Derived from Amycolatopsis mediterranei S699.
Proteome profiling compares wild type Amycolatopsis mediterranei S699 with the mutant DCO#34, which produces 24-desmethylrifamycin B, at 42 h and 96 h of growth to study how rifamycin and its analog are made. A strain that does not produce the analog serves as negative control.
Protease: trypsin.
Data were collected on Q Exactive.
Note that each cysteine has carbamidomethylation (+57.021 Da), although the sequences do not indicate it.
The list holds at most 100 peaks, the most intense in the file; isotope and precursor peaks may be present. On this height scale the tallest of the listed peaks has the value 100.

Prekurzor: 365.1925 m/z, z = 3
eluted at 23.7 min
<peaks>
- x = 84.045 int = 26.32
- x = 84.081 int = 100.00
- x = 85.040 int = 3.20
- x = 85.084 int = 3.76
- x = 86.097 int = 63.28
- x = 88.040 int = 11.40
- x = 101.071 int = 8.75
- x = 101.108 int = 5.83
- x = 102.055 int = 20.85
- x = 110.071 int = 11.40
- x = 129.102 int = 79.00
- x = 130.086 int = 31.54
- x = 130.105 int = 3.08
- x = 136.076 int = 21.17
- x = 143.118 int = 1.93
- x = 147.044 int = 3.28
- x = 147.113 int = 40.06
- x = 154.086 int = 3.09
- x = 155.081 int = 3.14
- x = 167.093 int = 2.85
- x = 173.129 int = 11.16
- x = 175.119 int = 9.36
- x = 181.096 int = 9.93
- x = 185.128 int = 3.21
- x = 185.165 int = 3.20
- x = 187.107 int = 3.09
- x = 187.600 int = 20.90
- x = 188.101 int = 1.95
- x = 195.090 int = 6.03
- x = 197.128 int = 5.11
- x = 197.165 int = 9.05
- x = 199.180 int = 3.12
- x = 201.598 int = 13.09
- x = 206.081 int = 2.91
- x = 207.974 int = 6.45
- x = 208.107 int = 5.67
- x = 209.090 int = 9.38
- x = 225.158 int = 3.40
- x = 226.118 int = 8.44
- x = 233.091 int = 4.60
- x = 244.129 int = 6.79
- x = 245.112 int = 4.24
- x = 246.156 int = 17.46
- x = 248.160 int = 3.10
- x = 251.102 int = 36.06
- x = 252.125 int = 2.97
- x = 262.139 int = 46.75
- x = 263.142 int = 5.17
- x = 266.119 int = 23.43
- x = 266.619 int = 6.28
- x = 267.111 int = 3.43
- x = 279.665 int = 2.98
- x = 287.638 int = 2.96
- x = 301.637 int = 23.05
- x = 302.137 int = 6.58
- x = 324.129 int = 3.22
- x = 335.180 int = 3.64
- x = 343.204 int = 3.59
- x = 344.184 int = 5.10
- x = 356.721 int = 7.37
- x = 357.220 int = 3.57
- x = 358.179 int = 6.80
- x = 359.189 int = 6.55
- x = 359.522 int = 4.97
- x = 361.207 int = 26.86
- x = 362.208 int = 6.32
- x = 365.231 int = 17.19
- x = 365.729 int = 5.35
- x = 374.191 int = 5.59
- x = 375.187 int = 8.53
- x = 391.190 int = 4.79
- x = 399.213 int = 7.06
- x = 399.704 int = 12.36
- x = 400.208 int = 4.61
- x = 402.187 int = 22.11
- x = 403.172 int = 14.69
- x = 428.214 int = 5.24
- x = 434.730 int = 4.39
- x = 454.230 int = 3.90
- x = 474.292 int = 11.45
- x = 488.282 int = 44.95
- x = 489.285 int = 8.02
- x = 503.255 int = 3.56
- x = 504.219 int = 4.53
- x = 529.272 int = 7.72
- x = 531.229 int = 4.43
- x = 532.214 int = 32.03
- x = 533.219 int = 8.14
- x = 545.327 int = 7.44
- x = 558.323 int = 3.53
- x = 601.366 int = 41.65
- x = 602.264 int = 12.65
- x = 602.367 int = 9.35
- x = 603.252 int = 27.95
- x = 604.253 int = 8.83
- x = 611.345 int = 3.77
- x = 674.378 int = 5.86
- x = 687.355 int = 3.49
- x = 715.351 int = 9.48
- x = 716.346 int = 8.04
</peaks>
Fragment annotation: 147.113: y1, 262.139: y2, 361.207: y3, 474.292: y4, 545.327: y5, 674.378: y6, 434.730: y8++, 226.118: b2, 129.102: y1-H2O, 130.086: y1-NH3, 244.129: y2-H2O, 245.112: y2-NH3, 344.184: y3-NH3, 208.107: b2-H2O, 209.090: b2-NH3, 402.187: b4-H2O, 403.172: b4-NH3, 201.598: b4-H2O++, 531.229: b5-H2O, 532.214: b5-NH3, 266.119: b5-H2O++, 602.264: b6-H2O, 603.252: b6-NH3, 301.637: b6-H2O++, 715.351: b7-H2O, 358.179: b7-H2O++, 101.071: a1, 359.189: p-H2O+++, 155.081: int. PG, 185.128: int. AL, 324.129: int. GHE, 84.045: E-H2O immonium, 84.081: K-NH3 immonium, 86.097: L/I immonium, 88.040: D immonium, 101.108: K immonium, 102.055: E immonium, 110.071: H immonium, 85.084: K-NH3 immonium iso1, 130.105: y1-H2O iso1, 263.142: y2 iso1, 266.619: b5-H2O++ iso1, 302.137: b6-H2O++ iso1, 359.522: p-H2O+++ iso1, 362.208: y3 iso1, 533.219: b5-NH3 iso1, 604.253: b6-NH3 iso1
Possible peptides: {"QPGHEALVDK": "firm"}
Mods: none | Theoretical neutral mass: 1092.5564 Da | Share of listed intensity explained: 65% | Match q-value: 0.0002 | Protein match: Succinate--CoA ligase [ADP-forming] subunit beta (sucC, A0A9R0NRH5) | Measured neutral mass: 1092.556 Da